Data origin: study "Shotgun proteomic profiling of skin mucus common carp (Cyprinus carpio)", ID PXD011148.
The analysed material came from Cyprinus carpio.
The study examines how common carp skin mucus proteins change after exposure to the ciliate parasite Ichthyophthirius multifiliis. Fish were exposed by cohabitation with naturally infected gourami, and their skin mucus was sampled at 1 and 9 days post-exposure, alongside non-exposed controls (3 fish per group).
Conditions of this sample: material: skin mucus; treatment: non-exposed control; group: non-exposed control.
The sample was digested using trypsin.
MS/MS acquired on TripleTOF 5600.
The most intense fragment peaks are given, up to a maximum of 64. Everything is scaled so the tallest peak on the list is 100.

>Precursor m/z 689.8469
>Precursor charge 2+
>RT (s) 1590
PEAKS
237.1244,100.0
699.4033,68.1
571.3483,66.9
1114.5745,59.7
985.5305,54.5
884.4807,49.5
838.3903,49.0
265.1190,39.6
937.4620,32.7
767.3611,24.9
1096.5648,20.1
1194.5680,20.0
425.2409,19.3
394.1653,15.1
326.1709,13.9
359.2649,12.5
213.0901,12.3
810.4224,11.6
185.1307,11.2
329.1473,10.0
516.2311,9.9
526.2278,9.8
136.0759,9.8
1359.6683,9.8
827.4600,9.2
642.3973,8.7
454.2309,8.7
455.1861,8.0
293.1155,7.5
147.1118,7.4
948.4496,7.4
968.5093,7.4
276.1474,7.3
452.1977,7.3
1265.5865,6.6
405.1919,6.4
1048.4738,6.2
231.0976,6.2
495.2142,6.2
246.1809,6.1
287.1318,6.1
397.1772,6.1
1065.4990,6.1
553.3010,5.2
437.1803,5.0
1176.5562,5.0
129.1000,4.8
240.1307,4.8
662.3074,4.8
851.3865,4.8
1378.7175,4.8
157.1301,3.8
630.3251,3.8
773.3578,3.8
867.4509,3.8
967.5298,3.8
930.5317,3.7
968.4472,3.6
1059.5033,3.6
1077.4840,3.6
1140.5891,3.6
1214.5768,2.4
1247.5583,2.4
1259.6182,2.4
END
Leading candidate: TYETGQGAPDLVK - secure
Error: +1.2 ppm
Precursor neutral mass: 1377.679 Da
Residues the ladder does not order: T1-Y2, G7-A8, P9-D10
What each peak is: {"136.0759": "imm. Y", "147.1118": "y1", "231.0976": "int. ET", "237.1244": "a2", "246.1809": "y2", "265.1190": "b2", "293.1155": "int. YE", "326.1709": "int. PDL", "359.2649": "y3", "394.1653": "b3", "425.2409": "int. PDLV", "495.2142": "b4", "571.3483": "y5", "630.3251": "y12-H2O²⁺", "699.4033": "y7", "810.4224": "y8-NH3", "827.4600": "y8", "867.4509": "y9-NH3", "884.4807": "y9", "967.5298": "y10-H2O", "968.5093": "y10-NH3", "985.5305": "y10", "1096.5648": "y11-H2O", "1114.5745": "y11", "1214.5768": "b12-H2O", "1259.6182": "y12-H2O"}